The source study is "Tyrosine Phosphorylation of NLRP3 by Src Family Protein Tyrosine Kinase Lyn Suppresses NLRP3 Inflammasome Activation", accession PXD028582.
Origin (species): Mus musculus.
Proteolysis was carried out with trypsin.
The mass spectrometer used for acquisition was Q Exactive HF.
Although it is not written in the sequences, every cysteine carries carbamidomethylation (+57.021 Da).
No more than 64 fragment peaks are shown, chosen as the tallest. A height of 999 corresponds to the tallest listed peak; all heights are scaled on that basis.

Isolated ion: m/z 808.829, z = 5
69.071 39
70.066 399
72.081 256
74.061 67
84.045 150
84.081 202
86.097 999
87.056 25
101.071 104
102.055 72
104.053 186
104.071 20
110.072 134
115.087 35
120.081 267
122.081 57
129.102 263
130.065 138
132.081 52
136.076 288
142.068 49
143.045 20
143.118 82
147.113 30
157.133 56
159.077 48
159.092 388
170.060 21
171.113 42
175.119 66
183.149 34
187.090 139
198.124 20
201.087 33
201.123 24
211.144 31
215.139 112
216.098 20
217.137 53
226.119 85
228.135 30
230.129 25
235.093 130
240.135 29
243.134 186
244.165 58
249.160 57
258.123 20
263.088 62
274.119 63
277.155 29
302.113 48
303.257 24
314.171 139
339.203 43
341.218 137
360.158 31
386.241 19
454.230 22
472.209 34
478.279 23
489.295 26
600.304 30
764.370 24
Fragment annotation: 147.113 [y1 +K], 74.061 [y1++], 244.165 [y2 +P], 341.218 [y3 +P], 171.113 [y3++], 478.279 [y4 +H], 764.370 [y8], 243.134 [b2 +IE], 314.171 [b3 +A], 129.102 [y1-H2O], 215.139 [a2], 183.149 [int(IP-CO)], 198.124 [int(PQ-CO)], 201.087 [int(EA)], 211.144 [int(IP)], 226.119 [int(PQ)], 230.129 [int(AW-CO)], 249.160 [int(YL-CO)], 258.123 [int(AW)], 277.155 [int(YL)], 339.203 [int(IPQ)], 454.230 [int(PQID)], 70.066 [imm. P], 84.045 [imm. E-H2O], 84.081 [imm. K-NH3], 86.097 [imm. L/I], 101.071 [imm. Q], 102.055 [imm. E], 110.072 [imm. H], 120.081 [imm. F], 136.076 [imm. Y], 159.092 [imm. W]
Possible peptides:
#1 IEAIPQIDKYLKSSKYIAWPLQGWQATFGGGDHPPK - 60%
Observed mass: 4039.109 Da